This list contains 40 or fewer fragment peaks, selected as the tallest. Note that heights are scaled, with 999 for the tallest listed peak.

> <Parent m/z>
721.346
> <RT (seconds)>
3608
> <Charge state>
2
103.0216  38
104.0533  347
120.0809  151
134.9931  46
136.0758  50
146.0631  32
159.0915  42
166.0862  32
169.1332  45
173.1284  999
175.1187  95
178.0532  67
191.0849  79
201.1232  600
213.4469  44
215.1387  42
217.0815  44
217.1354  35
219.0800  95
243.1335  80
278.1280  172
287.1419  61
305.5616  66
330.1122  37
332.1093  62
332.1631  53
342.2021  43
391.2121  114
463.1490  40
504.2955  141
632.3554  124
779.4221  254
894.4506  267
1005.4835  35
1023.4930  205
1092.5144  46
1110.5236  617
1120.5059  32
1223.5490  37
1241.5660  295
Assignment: SLMSEDFQLLCR [0.99]
Modified residues: none
Chemical formula: C61H100N16O20S2
Monoisotopic mass: 1440.6741 Da
Matched intensity: 86%
Bonds covered: 10 of 11
Source protein: Melanotransferrin (Meltf, Q9R0R1)
Species: Mus musculus
Measured neutral mass: 1440.677 Da
Order taken from the database: S1-L2
Peak assignments: 175.1187 [y(1)], 278.1280 [y(2)], 391.2121 [y(3)], 504.2955 [y(4)], 632.3554 [y(5)], 779.4221 [y(6)], 894.4506 [y(7)], 1023.4930 [y(8)], 1110.5236 [y(9)], 1241.5660 [y(10)], 201.1232 [b(2)], 332.1631 [b(3)], 1005.4835 [y(8)-H2O], 1092.5144 [y(9)-H2O], 1223.5490 [y(10)-H2O], 173.1284 [a(2)], 191.0849 [int. MS-CO], 217.0815 [int. SE], 219.0800 [int. MS], 332.1093 [int. SED], 463.1490 [int. MSED], 104.0533 [imm. M], 120.0809 [imm. F]

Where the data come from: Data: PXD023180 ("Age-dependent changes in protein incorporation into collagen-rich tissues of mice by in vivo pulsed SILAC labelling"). The sample originates from Mus musculus. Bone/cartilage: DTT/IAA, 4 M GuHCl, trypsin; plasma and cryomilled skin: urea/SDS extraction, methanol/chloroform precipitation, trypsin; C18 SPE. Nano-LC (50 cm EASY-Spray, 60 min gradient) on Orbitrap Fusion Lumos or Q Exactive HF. The digest was prepared with trypsin. Precursor fragmentation: HCD.